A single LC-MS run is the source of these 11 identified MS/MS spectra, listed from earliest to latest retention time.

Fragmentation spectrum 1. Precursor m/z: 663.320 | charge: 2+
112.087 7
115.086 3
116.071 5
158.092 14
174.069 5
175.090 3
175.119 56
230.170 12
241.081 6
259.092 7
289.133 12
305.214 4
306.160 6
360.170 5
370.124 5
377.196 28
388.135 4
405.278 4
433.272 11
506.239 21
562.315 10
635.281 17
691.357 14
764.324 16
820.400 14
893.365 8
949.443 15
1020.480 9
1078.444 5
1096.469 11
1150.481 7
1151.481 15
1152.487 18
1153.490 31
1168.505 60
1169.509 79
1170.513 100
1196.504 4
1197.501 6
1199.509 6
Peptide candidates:
* [TMTpro]-QEEEEAMR - 99%
Annotated peaks: 175.119 = y1, 377.196 = y3, 506.239 = y4, 635.281 = y5, 764.324 = y6, 949.443 = b5, 691.357 = b3, 820.400 = b4, 158.092 = y1-NH3, 289.133 = y2-NH3, 433.272 = b1, 562.315 = b2, 1020.480 = b6, 893.365 = y7, 112.087 = imm(R-NH3), 306.160 = y2, 370.124 = int(EEE-H2O), 360.170 = y3-NH3, 388.135 = int(EEE), 305.214 = tag ion, 405.278 = a1

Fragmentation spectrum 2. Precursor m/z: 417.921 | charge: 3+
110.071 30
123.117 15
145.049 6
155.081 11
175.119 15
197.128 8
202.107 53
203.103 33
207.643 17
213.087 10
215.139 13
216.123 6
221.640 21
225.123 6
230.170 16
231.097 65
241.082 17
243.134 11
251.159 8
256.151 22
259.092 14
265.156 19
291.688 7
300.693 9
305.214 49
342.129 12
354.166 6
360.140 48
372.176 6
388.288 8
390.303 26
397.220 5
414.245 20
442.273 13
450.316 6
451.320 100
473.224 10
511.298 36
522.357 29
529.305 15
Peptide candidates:
* [TMTpro]-HSVIPPAAR - 99%
Annotated peaks: 305.214 = tag ion, 511.298 = y5, 110.071 = imm(H), 256.151 = y5^2, 221.640 = b1^2, 414.245 = y4, 265.156 = b2^2, 175.119 = y1, 529.305 = b2, 442.273 = b1, 397.220 = y4-NH3

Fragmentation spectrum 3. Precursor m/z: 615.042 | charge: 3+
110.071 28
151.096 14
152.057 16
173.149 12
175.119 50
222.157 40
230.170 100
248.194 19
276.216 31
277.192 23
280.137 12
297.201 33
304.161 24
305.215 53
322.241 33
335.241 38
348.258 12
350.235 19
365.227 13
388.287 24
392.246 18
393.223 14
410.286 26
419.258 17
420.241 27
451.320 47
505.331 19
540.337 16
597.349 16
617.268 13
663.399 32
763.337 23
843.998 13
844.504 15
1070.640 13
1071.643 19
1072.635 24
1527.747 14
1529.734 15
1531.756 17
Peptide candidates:
* [TMTpro]-NVETK[TMTpro]PDK[TMTpro] - 90%
Annotated peaks: 305.215 = tag ion, 451.320 = y1, 663.399 = y3, 419.258 = b1

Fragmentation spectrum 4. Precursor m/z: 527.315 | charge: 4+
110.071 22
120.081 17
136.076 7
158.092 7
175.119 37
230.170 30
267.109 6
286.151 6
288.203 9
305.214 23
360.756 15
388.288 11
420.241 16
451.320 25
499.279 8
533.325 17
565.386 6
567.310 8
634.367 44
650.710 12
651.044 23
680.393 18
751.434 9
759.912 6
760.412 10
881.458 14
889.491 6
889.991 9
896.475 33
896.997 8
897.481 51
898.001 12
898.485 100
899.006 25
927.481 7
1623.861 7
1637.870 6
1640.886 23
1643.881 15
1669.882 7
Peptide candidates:
* [TMTpro]-FDK[TMTpro]EEEIRK[TMTpro] - 90%
Annotated peaks: 451.320 = y1, 305.214 = tag ion, 120.081 = imm(F), 360.756 = y3^2, 567.310 = b2

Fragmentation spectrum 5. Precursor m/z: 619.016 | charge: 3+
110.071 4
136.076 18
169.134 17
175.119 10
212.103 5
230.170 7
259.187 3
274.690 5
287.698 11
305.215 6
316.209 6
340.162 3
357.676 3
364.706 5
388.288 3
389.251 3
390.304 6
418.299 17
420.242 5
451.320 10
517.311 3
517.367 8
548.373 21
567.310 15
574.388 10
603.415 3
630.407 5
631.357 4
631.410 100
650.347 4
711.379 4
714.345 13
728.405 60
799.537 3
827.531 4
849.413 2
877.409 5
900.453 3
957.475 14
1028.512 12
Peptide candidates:
* [TMTpro]-LVGGPVAGGDPNQTIR - 99%
Annotated peaks: 631.410 = b4, 728.405 = y6, 418.299 = b1, 957.475 = y9, 1028.512 = y10, 175.119 = y1, 574.388 = b3, 517.367 = b2, 305.215 = tag ion, 390.304 = a1, 212.103 = int(PN), 364.706 = y6^2, 711.379 = y6-NH3, 827.531 = b6, 631.357 = y5, 799.537 = a6, 603.415 = a4, 340.162 = int(PNQ), 900.453 = y8, 517.311 = y4, 389.251 = y3

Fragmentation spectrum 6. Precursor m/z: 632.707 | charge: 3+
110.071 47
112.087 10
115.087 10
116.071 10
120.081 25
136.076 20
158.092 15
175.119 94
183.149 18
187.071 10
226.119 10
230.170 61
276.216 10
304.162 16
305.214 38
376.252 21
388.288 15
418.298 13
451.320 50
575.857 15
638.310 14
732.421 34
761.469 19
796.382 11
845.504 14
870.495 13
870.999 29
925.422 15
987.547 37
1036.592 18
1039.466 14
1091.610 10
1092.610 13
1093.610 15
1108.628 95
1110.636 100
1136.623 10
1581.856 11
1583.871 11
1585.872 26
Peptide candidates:
* [TMTpro]-K[TMTpro]GDGIALLSEER - 90%
Annotated peaks: 175.119 = y1, 305.214 = tag ion, 987.547 = y9, 304.162 = y2, 158.092 = y1-NH3, 575.857 = b6^2, 112.087 = imm(R-NH3)

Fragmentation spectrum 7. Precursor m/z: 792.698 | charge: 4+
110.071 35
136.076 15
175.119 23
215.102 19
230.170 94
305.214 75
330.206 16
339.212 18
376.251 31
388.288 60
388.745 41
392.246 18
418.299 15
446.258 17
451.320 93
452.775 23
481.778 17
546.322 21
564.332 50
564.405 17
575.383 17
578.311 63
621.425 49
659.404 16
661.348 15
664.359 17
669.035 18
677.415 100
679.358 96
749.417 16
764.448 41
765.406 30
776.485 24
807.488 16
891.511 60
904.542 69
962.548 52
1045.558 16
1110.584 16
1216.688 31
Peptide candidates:
* [TMTpro]-ATSLVDAVNSDAAK[TMTpro]PSQPGEGLK[TMTpro] - 99%
Annotated peaks: 677.415 = b4, 451.320 = y1, 305.214 = tag ion, 904.542 = y6, 891.511 = b6, 962.548 = b7, 564.332 = b3, 621.425 = y3, 1216.688 = y9, 376.251 = b1, 776.485 = b5, 452.775 = y6^2, 546.322 = b3-H2O, 215.102 = int(VD), 575.383 = int(AAK[TMTpro]), 564.405 = y2, 807.488 = y5, 659.404 = b4-H2O

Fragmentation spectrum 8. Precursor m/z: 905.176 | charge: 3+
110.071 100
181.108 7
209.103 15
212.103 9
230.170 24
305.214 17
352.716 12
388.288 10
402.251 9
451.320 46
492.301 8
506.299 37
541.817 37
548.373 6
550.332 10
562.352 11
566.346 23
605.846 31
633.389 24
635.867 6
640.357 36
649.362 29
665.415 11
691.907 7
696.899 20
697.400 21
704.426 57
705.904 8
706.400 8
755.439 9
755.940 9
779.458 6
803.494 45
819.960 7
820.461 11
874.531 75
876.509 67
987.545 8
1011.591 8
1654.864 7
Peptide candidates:
* [TMTpro]-GSLAAVAHAQSLVEAQPNVDK[TMTpro] - 99%
Annotated peaks: 110.071 = imm(H), 874.531 = b7, 876.509 = y5, 704.426 = b5, 451.320 = y1, 803.494 = b6, 541.817 = b9^2, 506.299 = b8^2, 640.357 = b11-H2O^2, 605.846 = b10^2, 649.362 = b11^2, 633.389 = b4, 566.346 = y2, 697.400 = b12-H2O^2 iso1, 696.899 = b12-H2O^2, 305.214 = tag ion, 209.103 = int(AH), 562.352 = b3, 665.415 = y3, 820.461 = b14^2 iso1, 755.940 = b13^2 iso1, 755.439 = b13^2, 212.103 = int(PN), 987.545 = y6-NH3, 706.400 = b12^2 iso1, 705.904 = b12^2, 1011.591 = b8, 181.108 = int(AH-CO), 819.960 = b14^2, 779.458 = y4

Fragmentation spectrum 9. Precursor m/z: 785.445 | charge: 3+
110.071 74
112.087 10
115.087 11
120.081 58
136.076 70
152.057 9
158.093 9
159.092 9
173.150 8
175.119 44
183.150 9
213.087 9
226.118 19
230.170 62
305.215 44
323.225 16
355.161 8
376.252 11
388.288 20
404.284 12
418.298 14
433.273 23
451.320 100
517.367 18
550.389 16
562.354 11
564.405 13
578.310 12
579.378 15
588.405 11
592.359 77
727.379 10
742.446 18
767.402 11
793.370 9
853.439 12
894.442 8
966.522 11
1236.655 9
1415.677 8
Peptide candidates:
* [TMTpro]-VLAQNAGYDPQETLVK[TMTpro] - 90%
Annotated peaks: 451.320 = y1, 136.076 = imm(Y), 305.215 = tag ion, 517.367 = b2, 550.389 = y2, 404.284 = b1, 588.405 = b3, 1236.655 = b9, 355.161 = int(PQE)

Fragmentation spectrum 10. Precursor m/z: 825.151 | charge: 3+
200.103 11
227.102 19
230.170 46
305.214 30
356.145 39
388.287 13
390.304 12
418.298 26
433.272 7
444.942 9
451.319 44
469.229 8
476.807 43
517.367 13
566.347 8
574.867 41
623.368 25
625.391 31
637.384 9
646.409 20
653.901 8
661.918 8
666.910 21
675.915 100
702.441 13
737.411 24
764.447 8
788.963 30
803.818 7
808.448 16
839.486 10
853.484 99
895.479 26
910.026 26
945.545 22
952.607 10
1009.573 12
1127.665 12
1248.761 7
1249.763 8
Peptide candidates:
* [TMTpro]-IVEPLK[TMTpro]DIETM[Oxidation]EK[TMTpro] - 90%
Annotated peaks: 451.319 = y1, 305.214 = tag ion, 418.298 = b1, 646.409 = b3, 517.367 = b2, 702.441 = b7^2, 390.304 = a1, 764.447 = y4-CH4SO, 803.818 = parent-CH4SO^3

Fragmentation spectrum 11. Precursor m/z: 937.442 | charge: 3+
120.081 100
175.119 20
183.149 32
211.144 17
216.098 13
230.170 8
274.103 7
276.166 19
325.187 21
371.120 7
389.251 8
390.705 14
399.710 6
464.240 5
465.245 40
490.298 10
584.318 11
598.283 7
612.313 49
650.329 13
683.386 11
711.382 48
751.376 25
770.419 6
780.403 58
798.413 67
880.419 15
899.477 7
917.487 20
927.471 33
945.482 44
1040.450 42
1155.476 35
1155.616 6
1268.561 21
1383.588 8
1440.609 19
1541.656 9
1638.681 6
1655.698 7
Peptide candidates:
* [TMTpro]-C[Carbamidomethyl]FVSFPLNTGDLDC[Carbamidomethyl]ETC[Carbamidomethyl]TITR - 99%
Annotated peaks: 120.081 = imm(F), 798.413 = b4, 780.403 = b4-H2O, 612.313 = b2, 711.382 = b3, 945.482 = b5, 1040.450 = y8, 465.245 = b1, 1155.476 = y9, 927.471 = b5-H2O, 183.149 = int(PL-CO), 751.376 = y6, 325.187 = int(PLN), 1268.561 = y10, 917.487 = a5, 175.119 = y1, 276.166 = y2, 1440.609 = y12, 211.144 = int(PL), 880.419 = y7, 650.329 = y5, 216.098 = int(NT), 683.386 = a3, 584.318 = a2, 490.298 = y4, 1541.656 = y13, 1383.588 = y11, 389.251 = y3, 274.103 = int(TGD), 598.283 = int(PLNTGD), 1655.698 = y14, 770.419 = a4, 1155.616 = b7, 1638.681 = y14-NH3

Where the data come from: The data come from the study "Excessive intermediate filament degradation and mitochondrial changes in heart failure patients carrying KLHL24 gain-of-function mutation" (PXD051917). The sample comes from Homo sapiens. The sample was digested using trypsin. The spectra come from Orbitrap Exploris 480, and fragmentation was by HCD.